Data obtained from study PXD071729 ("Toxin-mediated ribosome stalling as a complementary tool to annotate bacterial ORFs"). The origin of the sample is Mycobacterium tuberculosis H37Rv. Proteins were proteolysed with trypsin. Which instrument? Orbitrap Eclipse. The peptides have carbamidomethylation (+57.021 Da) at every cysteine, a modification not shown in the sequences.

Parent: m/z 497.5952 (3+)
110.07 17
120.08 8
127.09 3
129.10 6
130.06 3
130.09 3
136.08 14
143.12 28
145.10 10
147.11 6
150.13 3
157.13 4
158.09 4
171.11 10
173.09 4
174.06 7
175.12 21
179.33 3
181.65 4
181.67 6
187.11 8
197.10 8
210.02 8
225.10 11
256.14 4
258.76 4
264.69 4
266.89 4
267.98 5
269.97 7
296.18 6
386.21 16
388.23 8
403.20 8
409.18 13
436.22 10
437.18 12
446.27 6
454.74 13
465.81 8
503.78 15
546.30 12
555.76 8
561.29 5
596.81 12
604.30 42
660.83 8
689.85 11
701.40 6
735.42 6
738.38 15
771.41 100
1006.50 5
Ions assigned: 175.12 is y1, 388.23 is y4, 546.30 is y6, 771.41 is y8, 386.21 is y8^2, 454.74 is y9^2, 555.76 is y11^2, 604.30 is y12^2, 403.20 is y12^3, 660.83 is y13^2, 171.11 is b2, 158.09 is y1-17, 143.12 is a2, 197.10 is int. SH-28, 225.10 is int. SH, 437.18 is int. PDSH, 110.07 is imm H
ID: GLLPDSHPQSAAAAR
Estimated probability: 0.99
Formula: C63H103N21O21
Monoisotopic mass: 1489.7637 Da
Intensity explained: 57%